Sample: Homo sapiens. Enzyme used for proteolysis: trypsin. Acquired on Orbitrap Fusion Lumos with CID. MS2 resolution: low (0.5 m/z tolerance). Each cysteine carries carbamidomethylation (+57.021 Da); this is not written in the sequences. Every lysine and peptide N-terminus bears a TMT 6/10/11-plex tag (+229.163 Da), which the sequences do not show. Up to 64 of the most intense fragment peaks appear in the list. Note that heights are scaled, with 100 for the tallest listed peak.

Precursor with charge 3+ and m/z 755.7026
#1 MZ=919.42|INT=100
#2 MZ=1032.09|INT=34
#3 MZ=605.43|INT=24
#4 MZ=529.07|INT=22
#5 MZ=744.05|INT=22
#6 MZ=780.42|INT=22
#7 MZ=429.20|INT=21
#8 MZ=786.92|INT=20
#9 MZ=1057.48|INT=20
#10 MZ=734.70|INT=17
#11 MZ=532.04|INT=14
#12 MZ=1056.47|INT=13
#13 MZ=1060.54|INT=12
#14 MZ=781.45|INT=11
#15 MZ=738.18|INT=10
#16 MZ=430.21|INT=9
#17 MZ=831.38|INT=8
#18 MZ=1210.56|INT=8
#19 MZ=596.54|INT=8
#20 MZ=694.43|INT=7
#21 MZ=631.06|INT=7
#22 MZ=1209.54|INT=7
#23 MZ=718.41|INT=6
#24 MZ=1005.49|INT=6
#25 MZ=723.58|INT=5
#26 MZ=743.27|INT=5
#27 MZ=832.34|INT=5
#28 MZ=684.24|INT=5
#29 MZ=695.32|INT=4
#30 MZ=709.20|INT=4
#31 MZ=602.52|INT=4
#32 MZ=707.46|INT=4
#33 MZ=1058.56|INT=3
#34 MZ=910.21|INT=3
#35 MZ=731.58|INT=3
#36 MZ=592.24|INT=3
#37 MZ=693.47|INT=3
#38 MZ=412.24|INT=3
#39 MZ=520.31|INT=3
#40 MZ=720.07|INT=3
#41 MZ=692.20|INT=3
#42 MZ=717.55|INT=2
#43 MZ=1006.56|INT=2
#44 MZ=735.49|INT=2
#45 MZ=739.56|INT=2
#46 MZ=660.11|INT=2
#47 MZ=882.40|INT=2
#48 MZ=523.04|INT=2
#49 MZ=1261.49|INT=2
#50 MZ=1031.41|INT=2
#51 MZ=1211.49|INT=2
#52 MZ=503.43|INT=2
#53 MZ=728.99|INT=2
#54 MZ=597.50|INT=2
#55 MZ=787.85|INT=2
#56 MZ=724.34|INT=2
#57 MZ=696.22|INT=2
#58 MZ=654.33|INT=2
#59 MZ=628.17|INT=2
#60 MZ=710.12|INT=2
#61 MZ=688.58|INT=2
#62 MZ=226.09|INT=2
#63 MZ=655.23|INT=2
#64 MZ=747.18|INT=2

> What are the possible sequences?
YAQTSPQGM[+15.9949]PQHPPAPQGQ [very high]

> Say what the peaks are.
{"y4-NH3": 412.24, "y4": 429.20, "y10++": 529.07, "b8++": 532.04, "b3": 592.24, "b9-H2O++": 596.54, "y11++": 602.52, "b9++": 605.43, "y12++": 631.06, "b4": 693.47, "y7": 694.43, "y7 iso1": 695.32, "y14++": 743.27, "b5": 780.42, "b5 iso1": 781.45, "y8": 831.38, "y8 iso1": 832.34, "b15++": 919.42, "b7": 1005.49, "b7 iso1": 1006.56, "b17++": 1031.41, "y10": 1056.47, "b9": 1209.54}

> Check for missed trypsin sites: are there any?
No site was missed.